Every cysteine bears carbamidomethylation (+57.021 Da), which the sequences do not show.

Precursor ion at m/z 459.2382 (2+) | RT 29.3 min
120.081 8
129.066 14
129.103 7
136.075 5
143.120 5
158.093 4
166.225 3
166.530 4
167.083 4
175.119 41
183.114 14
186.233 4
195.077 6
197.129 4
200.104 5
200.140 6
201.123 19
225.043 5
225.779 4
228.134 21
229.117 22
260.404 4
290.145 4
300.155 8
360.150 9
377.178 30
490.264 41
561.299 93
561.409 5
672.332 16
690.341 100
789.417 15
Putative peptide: GAVEAISDR (prob. 0.99)
Molecular formula: C37H64N12O15
Monoisotopic mass: 916.4614 Da
Precursor mass error: +0.5 ppm
Matched intensity: 86%
Bonds covered: 7 of 8
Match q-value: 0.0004
From protein: Cathepsin B (CTSB, P07858)
Termini: one end was not made by the enzyme
Annotation: 175.119 [y(1)]; 290.145 [y(2)]; 377.178 [y(3)]; 490.264 [y(4)]; 561.299 [y(5)]; 690.341 [y(6)]; 789.417 [y(7)]; 129.066 [b(2)]; 228.134 [b(3)]; 158.093 [y(1)-NH3]; 360.150 [y(3)-NH3]; 672.332 [y(6)-H2O]; 200.140 [a(3)]; 183.114 [int(IS-H2O)]; 201.123 [int(IS)]; 229.117 [int(VE)]; 300.155 [int(AVE)]

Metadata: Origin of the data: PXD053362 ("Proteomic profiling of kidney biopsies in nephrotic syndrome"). Organism of origin: Homo sapiens. Recorded for this sample: material: laser-microdissected kidney biopsy tissue (FFPE); clinical group: idiopathic nephrotic syndrome. The proteins underwent trypsin digestion. Mass spectrometer Orbitrap Exploris 480, fragmentation HCD.